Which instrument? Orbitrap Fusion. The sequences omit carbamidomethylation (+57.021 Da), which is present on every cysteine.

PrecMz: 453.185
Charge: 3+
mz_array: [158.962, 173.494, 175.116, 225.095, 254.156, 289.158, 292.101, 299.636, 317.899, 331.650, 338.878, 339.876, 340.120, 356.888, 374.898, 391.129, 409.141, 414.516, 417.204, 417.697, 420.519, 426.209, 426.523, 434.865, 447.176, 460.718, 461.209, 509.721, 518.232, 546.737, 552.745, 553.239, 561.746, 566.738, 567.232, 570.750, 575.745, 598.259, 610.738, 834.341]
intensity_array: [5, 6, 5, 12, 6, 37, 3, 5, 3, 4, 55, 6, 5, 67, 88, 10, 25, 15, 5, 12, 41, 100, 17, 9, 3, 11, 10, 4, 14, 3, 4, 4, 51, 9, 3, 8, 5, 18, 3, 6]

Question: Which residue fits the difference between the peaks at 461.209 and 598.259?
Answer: A difference of 137.050 is observed; it matches histidine (H), residue mass 137.059.

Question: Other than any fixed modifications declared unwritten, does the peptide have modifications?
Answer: Yes, record phosphorylation on S4.

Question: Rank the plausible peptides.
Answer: HSDS[Phospho]PRHGDGGR [99%]

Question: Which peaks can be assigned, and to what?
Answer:
  426.209 y8++
  561.746 y11-H3PO4++
  420.519 precursor-H3PO4+++
  289.158 y3
  409.141 b4-H3PO4
  598.259 y6
  518.232 y10-H3PO4++
  225.095 b2
  417.697 y8-NH3++
  460.718 y9-H3PO4++
  461.209 y5
  254.156 internal PR
  175.116 y1
  340.120 b3
  299.636 y6++
  417.204 y8-H2O++
  331.650 b6-H3PO4++
  447.176 precursor-H2O+++
  610.738 y11++
  567.232 y10++

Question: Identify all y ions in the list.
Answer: y1, y3, y5, y6, y8, y10 and y11.

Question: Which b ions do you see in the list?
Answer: b2 and b3.

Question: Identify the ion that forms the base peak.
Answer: The peak at m/z 426.209 is y8++: the last 8 residues (PRHGDGGR), charge 2+.